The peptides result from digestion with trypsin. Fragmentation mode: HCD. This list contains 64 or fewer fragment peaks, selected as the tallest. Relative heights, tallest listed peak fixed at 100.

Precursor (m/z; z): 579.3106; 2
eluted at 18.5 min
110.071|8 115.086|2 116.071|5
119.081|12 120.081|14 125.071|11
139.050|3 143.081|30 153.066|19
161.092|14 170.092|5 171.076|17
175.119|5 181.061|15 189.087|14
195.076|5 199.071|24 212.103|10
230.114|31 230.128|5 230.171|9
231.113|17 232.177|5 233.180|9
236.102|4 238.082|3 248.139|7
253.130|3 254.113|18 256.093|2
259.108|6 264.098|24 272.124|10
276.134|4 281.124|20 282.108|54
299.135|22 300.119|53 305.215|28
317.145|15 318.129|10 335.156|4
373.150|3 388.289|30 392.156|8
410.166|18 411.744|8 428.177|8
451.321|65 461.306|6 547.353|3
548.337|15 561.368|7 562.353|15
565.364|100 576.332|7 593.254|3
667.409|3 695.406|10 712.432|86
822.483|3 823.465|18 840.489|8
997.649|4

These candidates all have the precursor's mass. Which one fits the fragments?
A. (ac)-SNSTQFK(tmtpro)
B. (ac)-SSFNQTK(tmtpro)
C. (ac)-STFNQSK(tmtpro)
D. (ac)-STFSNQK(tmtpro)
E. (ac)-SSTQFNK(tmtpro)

E fits best.

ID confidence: 99%
Fragment ions:
451.321	y1
565.364	y2
712.432	y3
840.489	y4
318.129	b3
593.254	b5
547.353	y2-H2O
548.337	y2-NH3
695.406	y3-NH3
822.483	y4-H2O
823.465	y4-NH3
199.071	b2-H2O
300.119	b3-H2O
428.177	b4-H2O
189.087	a2
212.103	int. TQ-H2O
230.114	int. TQ
248.139	int. QF-CO
276.134	int. QF
299.135	int. STQ-H2O
317.145	int. STQ
120.081	imm F
305.215	intact tag